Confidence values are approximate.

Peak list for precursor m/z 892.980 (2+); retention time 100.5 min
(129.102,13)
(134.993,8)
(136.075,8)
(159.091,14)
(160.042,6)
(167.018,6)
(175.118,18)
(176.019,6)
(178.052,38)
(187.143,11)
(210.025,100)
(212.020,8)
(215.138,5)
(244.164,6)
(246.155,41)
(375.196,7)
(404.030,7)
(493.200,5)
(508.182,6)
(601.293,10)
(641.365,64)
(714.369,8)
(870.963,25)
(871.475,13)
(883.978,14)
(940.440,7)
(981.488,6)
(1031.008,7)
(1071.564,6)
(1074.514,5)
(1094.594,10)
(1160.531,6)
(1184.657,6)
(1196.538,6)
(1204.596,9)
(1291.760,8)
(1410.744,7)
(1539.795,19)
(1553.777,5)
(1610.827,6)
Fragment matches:
y1+: 175.118
y2+: 246.155
y3+: 375.196
y5+: 601.293
y6+: 714.369
b2+: 215.138
b10+: 1071.564
b11+: 1184.657
b12++: 641.365
b13+: 1410.744
b14+: 1539.795
b15+: 1610.827
y9-NH3+: 1094.594
y14-NH3+: 1553.777
a2+: 187.143
parent-H2O++: 883.978
Leading candidate: TISSDAVLQRLPEEAR
Confidence: 90%
Alternatives: none
Elemental formula: C75H129N23O27 | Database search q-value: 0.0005 | Measured neutral mass: 1783.945 Da | Order not fixed by the main ion series: T1-I2, S3-R10

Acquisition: The study covers Homo sapiens and Mus musculus. Protease: trypsin. MS/MS acquired on Q Exactive.